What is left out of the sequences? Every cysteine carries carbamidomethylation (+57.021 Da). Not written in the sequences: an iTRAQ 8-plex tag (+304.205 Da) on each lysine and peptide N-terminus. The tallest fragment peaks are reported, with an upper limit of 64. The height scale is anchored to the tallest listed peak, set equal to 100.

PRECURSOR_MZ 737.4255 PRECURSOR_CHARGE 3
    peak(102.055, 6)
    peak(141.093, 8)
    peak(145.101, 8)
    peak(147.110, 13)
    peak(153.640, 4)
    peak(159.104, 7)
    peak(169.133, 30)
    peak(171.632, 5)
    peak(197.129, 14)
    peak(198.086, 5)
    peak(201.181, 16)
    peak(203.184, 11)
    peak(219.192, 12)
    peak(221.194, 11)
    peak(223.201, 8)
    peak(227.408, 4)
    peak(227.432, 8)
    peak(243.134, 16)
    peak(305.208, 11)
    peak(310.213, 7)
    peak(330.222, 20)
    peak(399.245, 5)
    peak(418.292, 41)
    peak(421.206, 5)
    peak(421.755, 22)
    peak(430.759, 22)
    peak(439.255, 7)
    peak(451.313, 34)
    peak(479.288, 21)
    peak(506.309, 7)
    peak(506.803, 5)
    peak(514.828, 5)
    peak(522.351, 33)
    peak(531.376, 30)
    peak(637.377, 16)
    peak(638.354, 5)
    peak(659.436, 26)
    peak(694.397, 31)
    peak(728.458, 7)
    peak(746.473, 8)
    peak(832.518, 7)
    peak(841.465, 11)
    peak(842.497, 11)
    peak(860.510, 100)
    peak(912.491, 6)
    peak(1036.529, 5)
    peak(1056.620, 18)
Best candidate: LLQSNPVLEAFGN[Deamidated]AK (99%)
Chemical formula: C86[13C]14H164N24[15N]2O29
Calculated mass: 2209.2568 Da
Bonds covered: 12 of 14
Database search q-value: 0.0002
Stretches of unproven order: P6-V7, L8-E9
Assigned peaks:
451.313  y_1 +K
522.351  y_2 +A
637.377  y_3 +N[Deamidated]
694.397  y_4 +G
841.465  y_5 +F
912.491  y_6 +A
418.292  b_1 +L
531.376  b_2 +L
659.436  b_3 +Q
746.473  b_4 +S
860.510  b_5 +N
1056.620  b_7 +PV
728.458  b_4-H2O
842.497  b_5-H2O
832.518  a_5
243.134  int(LE)
439.255  int(PVLE)
102.055  Imm-E
305.208  intact tag

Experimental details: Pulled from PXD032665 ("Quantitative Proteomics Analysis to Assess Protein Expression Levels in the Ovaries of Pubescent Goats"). Organism: Capra hircus. Sample conditions: strain: Anhui white goat; material: ovary; itraq mix: prepubertal and pubertal ovaries. For digestion, trypsin was used. Instrument | Q Exactive HF.